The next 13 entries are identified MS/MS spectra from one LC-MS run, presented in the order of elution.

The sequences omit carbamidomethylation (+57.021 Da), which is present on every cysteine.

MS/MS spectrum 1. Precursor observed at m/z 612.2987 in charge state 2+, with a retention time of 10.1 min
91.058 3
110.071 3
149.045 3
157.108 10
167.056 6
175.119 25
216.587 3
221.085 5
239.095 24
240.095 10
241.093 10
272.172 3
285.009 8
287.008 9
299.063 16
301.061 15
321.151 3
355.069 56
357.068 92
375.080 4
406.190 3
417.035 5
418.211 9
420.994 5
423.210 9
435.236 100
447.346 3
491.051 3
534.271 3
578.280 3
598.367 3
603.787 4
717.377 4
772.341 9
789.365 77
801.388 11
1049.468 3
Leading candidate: RHEPGPDPYR
Est. probability: 0.90
Modified residues: none
Backbone bonds with an ion: 3 of 9
From protein: adenylyl-sulfate kinase (cysC, Q0RNY1)
Explained peaks: 435.236 y3+; 789.365 b7+; 175.119 y1+; 801.388 y7+; 157.108 y1-H2O+; 418.211 y3-NH3+; 423.210 b3+; 772.341 b7-NH3+; 603.787 prec-NH3++; 1049.468 b9+; 321.151 y2-NH3+; 110.071 H immonium

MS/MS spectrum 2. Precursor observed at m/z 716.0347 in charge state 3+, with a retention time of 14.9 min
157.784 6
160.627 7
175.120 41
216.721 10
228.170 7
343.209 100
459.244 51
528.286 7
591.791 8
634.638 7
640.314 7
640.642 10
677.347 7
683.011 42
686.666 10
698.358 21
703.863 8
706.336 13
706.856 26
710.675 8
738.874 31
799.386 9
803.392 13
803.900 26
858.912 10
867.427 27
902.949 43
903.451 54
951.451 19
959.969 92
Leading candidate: VKNAQEAHEAIRPAGDHFR
Est. probability: 0.90
Modified residues: none
Backbone bonds with an ion: 9 of 18
From protein: DNA topoisomerase 1 (topA, Q0RBI4)
Explained peaks: 959.969 y17++; 903.451 y16++ iso1; 459.244 y3+; 902.949 y16++; 683.011 y18+++; 175.120 y1+; 738.874 y13++; 867.427 y15++; 951.451 y17-NH3++; 803.392 y14++; 858.912 y15-NH3++; 640.642 y17+++ iso1; 799.386 y7+; 228.170 b2+; 640.314 y17+++

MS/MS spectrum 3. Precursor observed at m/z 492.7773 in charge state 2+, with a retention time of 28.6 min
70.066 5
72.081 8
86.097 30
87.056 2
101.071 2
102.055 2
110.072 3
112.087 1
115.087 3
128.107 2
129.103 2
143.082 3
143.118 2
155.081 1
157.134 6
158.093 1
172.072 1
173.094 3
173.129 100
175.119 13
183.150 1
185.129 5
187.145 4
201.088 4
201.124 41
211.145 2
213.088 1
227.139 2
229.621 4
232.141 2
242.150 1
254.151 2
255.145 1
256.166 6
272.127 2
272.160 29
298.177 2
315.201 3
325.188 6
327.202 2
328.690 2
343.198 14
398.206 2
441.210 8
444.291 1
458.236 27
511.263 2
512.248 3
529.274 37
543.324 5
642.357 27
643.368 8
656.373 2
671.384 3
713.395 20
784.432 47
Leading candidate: SIAAIAPGER
Est. probability: 0.99
Modified residues: none
Backbone bonds with an ion: 6 of 9
From protein: Quinone oxidoreductase (FRAAL1956, Q0RPC7)
Explained peaks: 173.129 a2+; 784.432 y8+; 201.124 b2+; 529.274 y5+; 86.097 L/I immonium; 272.160 b3+; 458.236 y4+; 642.357 y6+; 713.395 y7+; 343.198 b4+; 175.119 y1+; 441.210 y4-NH3+; 256.166 int. IAA; 325.188 b4-H2O+; 157.134 int. IA-CO; 185.129 int. IA; 70.066 P immonium; 115.087 int. AA-CO; 143.082 int. AA; 315.201 a4+; 512.248 y5-NH3+; 254.151 b3-H2O+; 327.202 int. AAIA; 511.263 y5-H2O+; 102.055 E immonium; 158.093 y1-NH3+; 155.081 int. PG; 112.087 R-NH3 immonium

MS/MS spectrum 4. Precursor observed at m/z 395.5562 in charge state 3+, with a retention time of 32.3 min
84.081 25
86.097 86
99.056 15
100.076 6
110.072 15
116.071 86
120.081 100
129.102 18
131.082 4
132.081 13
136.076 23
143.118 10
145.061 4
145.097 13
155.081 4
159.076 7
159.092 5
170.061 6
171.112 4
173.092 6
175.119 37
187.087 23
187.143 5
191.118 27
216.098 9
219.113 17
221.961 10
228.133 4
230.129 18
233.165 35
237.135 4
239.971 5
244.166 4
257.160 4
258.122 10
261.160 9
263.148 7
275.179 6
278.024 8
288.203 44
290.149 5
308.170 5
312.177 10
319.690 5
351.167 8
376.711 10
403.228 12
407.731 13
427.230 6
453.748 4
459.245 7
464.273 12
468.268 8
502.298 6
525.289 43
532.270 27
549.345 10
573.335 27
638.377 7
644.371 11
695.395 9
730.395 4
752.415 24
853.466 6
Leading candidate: LFATGGLGGVHR
Est. probability: 0.99
Modified residues: none
Backbone bonds with an ion: 9 of 11
From protein: Pseudouridine-5'-phosphate glycosidase (psuG, Q0RBB8)
Explained peaks: 120.081 F immonium; 86.097 L/I immonium; 525.289 y5+; 175.119 y1+; 233.165 a2+; 191.118 int. FA-CO; 752.415 y8+; 219.113 int. FA; 110.072 H immonium; 145.097 int. AT-CO; 312.177 y2+; 376.711 y8++; 143.118 int. GL-CO; 261.160 b2+; 216.098 int. TGG; 695.395 y7+; 468.268 y4+; 159.076 int. TG; 638.377 y6+; 263.148 y5++; 853.466 y9+; 173.092 int. AT; 319.690 y6++; 155.081 int. AT-H2O; 453.748 y10-H2O++; 237.135 int. VH; 131.082 int. TG-CO; 171.112 int. GL; 228.133 int. GGL

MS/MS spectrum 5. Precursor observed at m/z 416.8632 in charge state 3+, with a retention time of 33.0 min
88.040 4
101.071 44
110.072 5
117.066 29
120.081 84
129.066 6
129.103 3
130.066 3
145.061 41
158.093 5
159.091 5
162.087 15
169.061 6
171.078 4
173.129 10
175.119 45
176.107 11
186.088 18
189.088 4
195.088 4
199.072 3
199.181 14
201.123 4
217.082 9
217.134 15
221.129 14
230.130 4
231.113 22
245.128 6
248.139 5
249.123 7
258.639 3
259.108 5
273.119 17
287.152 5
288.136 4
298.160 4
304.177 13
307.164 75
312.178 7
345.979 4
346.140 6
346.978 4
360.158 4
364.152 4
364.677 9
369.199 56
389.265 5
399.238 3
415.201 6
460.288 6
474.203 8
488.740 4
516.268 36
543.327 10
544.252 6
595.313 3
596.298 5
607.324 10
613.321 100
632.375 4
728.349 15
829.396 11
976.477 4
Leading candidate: SGQFTDPFGHR
Est. probability: 0.99
Modified residues: none
Backbone bonds with an ion: 9 of 10
From protein: Conserved protein glyoxalase and dihydroxybiphenyl dioxygenase domain (FRAAL1590, Q0RQD0)
Explained peaks: 613.321 y5+; 120.081 F immonium; 307.164 y5++; 369.199 y3+; 175.119 y1+; 101.071 Q immonium; 145.061 b2+; 516.268 y4+; 117.066 a2+; 231.113 int. FT-H2O; 186.088 int. GQ; 273.119 b3+; 728.349 y6+; 217.134 int. PF-CO; 221.129 int. FT-CO; 829.396 y7+; 364.677 y6++; 217.082 int. TD; 312.178 y2+; 249.123 int. FT; 245.128 int. PF; 346.140 int. FTD-H2O; 415.201 y7++; 544.252 y9-NH3++; 110.072 H immonium; 158.093 y1-NH3+; 596.298 y5-NH3+; 195.088 int. GH; 88.040 D immonium; 488.740 y8++; 360.158 int. DPF; 364.152 int. FTD; 189.088 int. TD-CO; 199.072 int. TD-H2O; 258.639 y4++

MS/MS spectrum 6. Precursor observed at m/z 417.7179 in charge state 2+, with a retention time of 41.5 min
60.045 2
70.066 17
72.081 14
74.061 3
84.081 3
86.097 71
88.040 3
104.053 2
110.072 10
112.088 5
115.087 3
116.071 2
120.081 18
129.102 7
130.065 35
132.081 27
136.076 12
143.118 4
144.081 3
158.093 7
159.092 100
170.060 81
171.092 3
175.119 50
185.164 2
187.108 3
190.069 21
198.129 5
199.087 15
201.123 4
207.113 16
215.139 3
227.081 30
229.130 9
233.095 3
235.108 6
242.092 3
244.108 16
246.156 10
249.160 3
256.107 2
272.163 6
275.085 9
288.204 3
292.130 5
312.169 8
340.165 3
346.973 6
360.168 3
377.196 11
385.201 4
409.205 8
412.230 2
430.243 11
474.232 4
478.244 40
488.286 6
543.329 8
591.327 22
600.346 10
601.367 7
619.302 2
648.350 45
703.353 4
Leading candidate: WGLTMAR
Est. probability: 0.99
Modified residues: none
Backbone bonds with an ion: 6 of 6
From protein: Ferredoxin--NADP reductase (FRAAL1022, Q0RRX8)
Explained peaks: 159.092 W immonium; 86.097 L/I immonium; 175.119 y1+; 648.350 y6+; 478.244 y4+; 591.327 y5+; 244.108 b2+; 377.196 y3+; 246.156 y2+; 229.130 y2-NH3+; 409.205 prec-NH3++; 158.093 y1-NH3+; 112.088 R-NH3 immonium; 233.095 int. TM; 215.139 int. LT; 74.061 T immonium; 360.168 y3-NH3+; 104.053 M immonium

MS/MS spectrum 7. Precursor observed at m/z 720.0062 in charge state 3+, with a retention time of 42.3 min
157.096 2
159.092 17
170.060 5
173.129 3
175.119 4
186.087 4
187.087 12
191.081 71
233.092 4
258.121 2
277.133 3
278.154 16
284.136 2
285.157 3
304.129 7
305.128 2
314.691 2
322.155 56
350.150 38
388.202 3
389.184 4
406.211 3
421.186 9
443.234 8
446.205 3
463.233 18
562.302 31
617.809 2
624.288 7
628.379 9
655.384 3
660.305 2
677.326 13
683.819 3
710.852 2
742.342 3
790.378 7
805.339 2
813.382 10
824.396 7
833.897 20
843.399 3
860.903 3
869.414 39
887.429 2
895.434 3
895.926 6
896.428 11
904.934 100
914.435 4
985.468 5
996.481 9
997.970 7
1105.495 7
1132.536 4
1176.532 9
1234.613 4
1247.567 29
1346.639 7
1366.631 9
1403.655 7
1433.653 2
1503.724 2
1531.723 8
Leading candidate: YWAASGRPGTDTAFDVGQMK
Est. probability: 0.99
Modified residues: none
Backbone bonds with an ion: 14 of 19
From protein: Valine--tRNA ligase (valS, Q0RP11)
Explained peaks: 904.934 y18++; 322.155 a2+; 869.414 y17++; 350.150 b2+; 562.302 y5+; 833.897 y16++; 463.233 y4+; 159.092 W immonium; 278.154 y2+; 677.326 y6+; 896.428 y18-NH3++; 421.186 b3+; 1366.631 y13+; 996.481 y9+; 997.970 y19++; 790.378 y15++; 824.396 y7+; 895.926 y18-H2O++; 186.087 int. GQ; 389.184 y3-NH3+; 388.202 y3-H2O+; 895.434 y8+; 406.211 y3+; 285.157 int. VGQ; 860.903 y17-NH3++; 446.205 y4-NH3+; 683.819 y13++; 258.121 int. WA; 660.305 y6-NH3+; 157.096 int. VG

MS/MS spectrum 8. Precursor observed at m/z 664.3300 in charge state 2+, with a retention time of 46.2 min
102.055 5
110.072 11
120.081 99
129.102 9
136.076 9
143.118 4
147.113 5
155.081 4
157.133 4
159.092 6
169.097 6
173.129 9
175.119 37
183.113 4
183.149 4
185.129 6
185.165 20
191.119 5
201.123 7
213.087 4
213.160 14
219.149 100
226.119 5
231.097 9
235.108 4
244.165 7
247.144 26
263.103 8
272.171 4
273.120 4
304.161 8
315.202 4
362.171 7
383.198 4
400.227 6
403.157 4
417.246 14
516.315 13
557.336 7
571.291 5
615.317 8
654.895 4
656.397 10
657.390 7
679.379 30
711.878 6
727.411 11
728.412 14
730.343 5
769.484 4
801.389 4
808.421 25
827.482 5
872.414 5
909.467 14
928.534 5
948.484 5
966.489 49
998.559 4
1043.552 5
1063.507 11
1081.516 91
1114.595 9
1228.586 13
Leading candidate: VFDGTEYVLER
Est. probability: 0.99
Modified residues: none
Backbone bonds with an ion: 10 of 10
From protein: Succinyl-CoA:3-ketoacid-coenzyme A transferase subunit A (Succinyl CoA:3-oxoacid CoA-transferase) (OXCT A) (scoA, Q0RL13)
Explained peaks: 219.149 a2+; 120.081 F immonium; 1081.516 y9+; 966.489 y8+; 175.119 y1+; 679.379 y5+; 247.144 b2+; 808.421 y6+; 185.165 int. VL-CO; 213.160 int. VL; 417.246 y3+; 909.467 y7+; 1228.586 y10+; 516.315 y4+; 1063.507 y9-H2O+; 231.097 int. TE; 136.076 Y immonium; 263.103 int. FD; 304.161 y2+; 362.171 b3+; 102.055 E immonium; 948.484 y8-H2O+; 235.108 int. FD-CO; 213.087 int. TE-H2O

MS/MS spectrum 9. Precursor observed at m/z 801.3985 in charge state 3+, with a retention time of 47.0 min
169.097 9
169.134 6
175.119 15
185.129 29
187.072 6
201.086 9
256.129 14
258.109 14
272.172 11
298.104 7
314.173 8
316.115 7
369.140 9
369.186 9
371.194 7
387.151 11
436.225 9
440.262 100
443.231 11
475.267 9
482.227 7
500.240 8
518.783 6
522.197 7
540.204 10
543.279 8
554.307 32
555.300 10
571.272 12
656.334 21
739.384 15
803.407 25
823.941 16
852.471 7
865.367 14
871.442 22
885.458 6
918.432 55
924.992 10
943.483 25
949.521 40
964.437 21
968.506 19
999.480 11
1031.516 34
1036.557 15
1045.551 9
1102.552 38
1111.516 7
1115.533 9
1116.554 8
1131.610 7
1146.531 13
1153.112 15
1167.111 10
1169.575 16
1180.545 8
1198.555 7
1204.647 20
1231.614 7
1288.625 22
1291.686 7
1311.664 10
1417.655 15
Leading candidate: EDHSAPIDVFSPASPLGGAVNGHK
Est. probability: 0.90
Modified residues: none
Backbone bonds with an ion: 11 of 23
From protein: Transcription elongation factor GreA (greA, Q0RCI8)
Explained peaks: 949.521 y10+; 1031.516 b21++; 554.307 y5+; 964.437 b9+; 1204.647 y13+; 1036.557 y11+; 739.384 y8+; 256.129 int. SAP; 865.367 b8+; 540.204 b5+; 475.267 y10++; 1180.545 b11-H2O+; 522.197 b5-H2O+; 1111.516 b10+; 1291.686 y14+; 852.471 y9+; 1198.555 b11+; 518.783 y11++
Probable co-eluting peptide: IAEGEALDFTDPAPR, 2+, precursor 801.40. Ions: 175.119 y1+; 185.129 b2+; 272.172 y2+; 314.173 b3+; 371.194 b4+; 440.262 y4+; 500.240 b5+; 571.272 b6+; 656.334 y6+; 803.407 y7+; 918.432 y8+; 1102.552 y10+; 1288.625 y12+

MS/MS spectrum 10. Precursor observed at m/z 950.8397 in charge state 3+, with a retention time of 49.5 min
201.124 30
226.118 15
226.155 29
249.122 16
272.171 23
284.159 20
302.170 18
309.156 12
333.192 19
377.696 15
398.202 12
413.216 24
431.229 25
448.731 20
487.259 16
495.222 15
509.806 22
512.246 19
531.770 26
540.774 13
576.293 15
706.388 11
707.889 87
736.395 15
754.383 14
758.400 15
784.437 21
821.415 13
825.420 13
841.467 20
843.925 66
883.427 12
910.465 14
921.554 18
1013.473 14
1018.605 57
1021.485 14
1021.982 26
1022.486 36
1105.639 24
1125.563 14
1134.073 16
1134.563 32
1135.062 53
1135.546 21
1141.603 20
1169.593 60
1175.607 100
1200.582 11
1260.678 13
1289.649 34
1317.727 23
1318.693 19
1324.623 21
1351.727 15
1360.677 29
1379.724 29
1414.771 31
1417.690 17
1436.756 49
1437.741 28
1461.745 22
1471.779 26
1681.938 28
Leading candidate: RDPATAAAAATTAPIGPPDSPPPTGIALPR
Est. probability: 0.90
Modified residues: none
Backbone bonds with an ion: 11 of 29
From protein: UDP-N-acetylmuramate--L-alanine ligase (murC, Q0RNN9)
Explained peaks: 707.889 y14++; 1169.593 b13+; 1018.605 y10+; 1436.756 b16+; 1414.771 y14+; 1379.724 b15+; 1681.938 y17+; 1471.779 y15+; 1105.639 y11+; 413.216 b9++; 1317.727 y13+; 272.171 y2+; 509.806 y10++; 784.437 y16-NH3++; 1141.603 a13+; 448.731 b10++; 841.467 y17++; 921.554 y9+; 1351.727 a15+; 758.400 b17-H2O++; 736.395 y15++; 576.293 b13-H2O++; 377.696 b8++; 754.383 b8+; 825.420 b9+; 540.774 b12-H2O++

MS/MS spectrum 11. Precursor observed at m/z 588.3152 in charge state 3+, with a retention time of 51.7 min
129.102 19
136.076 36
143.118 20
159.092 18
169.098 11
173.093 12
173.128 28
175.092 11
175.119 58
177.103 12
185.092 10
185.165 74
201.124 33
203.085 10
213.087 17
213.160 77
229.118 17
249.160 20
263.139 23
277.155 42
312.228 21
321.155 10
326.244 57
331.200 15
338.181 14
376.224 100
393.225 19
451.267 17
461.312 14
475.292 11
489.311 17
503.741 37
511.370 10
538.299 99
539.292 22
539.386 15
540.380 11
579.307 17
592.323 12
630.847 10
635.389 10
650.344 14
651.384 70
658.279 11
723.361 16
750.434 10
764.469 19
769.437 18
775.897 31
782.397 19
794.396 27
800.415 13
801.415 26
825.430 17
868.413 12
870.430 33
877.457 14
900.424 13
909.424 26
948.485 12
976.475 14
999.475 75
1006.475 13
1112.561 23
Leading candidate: LVGRVDDDELLSLYR
Est. probability: 0.99
Modified residues: none
Backbone bonds with an ion: 9 of 14
From protein: Glycosyl transferase (FRAAL1773, Q0RPV4)
Explained peaks: 538.299 y4+; 213.160 b2+; 999.475 b9+; 185.165 a2+; 651.384 y5+; 175.119 y1+; 277.155 int. LY; 136.076 Y immonium; 201.124 int. LS; 870.430 b8+; 775.897 y13++; 173.128 int. LS-CO; 1112.561 b10+; 249.160 int. LY-CO; 764.469 y6+; 825.430 y14++; 451.267 y3+; 338.181 y2+; 321.155 y2-NH3+

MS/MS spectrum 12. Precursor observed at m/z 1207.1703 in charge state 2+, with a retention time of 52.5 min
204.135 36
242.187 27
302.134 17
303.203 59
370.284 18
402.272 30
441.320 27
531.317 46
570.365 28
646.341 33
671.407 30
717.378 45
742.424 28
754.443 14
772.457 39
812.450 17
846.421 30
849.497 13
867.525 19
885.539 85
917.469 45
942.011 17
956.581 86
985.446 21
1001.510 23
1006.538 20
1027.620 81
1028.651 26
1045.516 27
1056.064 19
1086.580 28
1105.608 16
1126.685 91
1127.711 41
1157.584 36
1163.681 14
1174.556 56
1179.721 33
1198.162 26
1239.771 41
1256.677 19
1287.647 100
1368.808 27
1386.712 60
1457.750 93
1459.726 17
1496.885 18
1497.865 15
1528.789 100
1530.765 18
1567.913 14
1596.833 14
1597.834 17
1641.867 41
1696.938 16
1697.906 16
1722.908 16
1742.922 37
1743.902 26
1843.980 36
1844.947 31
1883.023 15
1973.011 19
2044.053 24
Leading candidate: LKKAETTLAAVLEQAEADEVVGK
Est. probability: 0.90
Modified residues: none
Backbone bonds with an ion: 20 of 22
From protein: Integration host factor-like protein (Partial) putative coiled-coil domain (FRAAL5232, Q0RF83)
Explained peaks: 1287.647 y12+; 1528.789 y15+; 1457.750 y14+; 1126.685 b11+; 956.581 b9+; 885.539 b8+; 1027.620 b10+; 1386.712 y13+; 303.203 y3+; 1174.556 y11+; 531.317 y5+; 717.378 y7+; 917.469 y9+; 1641.867 y16+; 1239.771 b12+; 772.457 b7+; 1742.922 y17+; 204.135 y2+; 1843.980 y18+; 646.341 y6+; 402.272 y4+; 671.407 b6+; 846.421 y8+; 570.365 b5+; 1086.580 y21++; 242.187 b2+; 1045.516 y10+; 441.320 b4+; 1368.808 b13+; 1198.162 prec-H2O++; 2044.053 y20+; 1006.538 b19++; 867.525 b8-H2O+; 1973.011 y19+; 1056.064 b20++; 370.284 b3+; 1496.885 b14+; 302.134 int. AET; 942.011 b18++; 1105.608 b21++; 1696.938 b16+; 1883.023 b18+; 1567.913 b15+; 754.443 b7-H2O+

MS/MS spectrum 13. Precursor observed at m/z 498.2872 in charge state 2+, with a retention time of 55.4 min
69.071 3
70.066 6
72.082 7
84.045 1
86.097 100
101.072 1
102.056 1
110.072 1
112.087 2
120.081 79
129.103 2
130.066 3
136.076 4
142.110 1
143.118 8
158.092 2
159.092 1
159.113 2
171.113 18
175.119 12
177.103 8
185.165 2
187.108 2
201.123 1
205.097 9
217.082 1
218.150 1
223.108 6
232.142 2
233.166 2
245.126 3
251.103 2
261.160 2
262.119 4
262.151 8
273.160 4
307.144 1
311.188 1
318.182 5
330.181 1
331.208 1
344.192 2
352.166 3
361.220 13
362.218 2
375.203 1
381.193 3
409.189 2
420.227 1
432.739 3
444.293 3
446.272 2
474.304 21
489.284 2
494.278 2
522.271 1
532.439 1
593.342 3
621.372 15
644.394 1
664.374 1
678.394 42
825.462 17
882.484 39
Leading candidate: IGFGFLVSR
Est. probability: 0.99
Modified residues: none
Backbone bonds with an ion: 8 of 8
From protein: MutT-family protein (FRAAL2463, Q0RMY4)
Explained peaks: 86.097 L/I immonium; 120.081 F immonium; 678.394 y6+; 882.484 y8+; 474.304 y4+; 171.113 b2+; 825.462 y7+; 621.372 y5+; 361.220 y3+; 175.119 y1+; 205.097 int. GF; 262.151 y2+; 143.118 a2+; 177.103 int. GF-CO; 72.082 V immonium; 318.182 b3+; 262.119 int. GFG; 352.166 int. FGF; 245.126 y2-NH3+; 432.739 y8-H2O++; 494.278 a5+; 158.092 y1-NH3+; 344.192 y3-NH3+; 187.108 int. VS; 159.113 int. VS-CO; 489.284 prec-H2O++; 409.189 int. GFGF; 233.166 int. FL-CO; 112.087 R-NH3 immonium; 261.160 int. FL; 522.271 b5+; 375.203 b4+; 311.188 y5++

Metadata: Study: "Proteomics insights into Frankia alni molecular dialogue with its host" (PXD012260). Source organism: Frankia alni ACN14a. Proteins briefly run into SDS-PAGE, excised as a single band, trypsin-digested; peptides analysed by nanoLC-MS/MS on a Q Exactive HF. Sample details: strain: ACN14a. Proteins were cut into peptides with trypsin.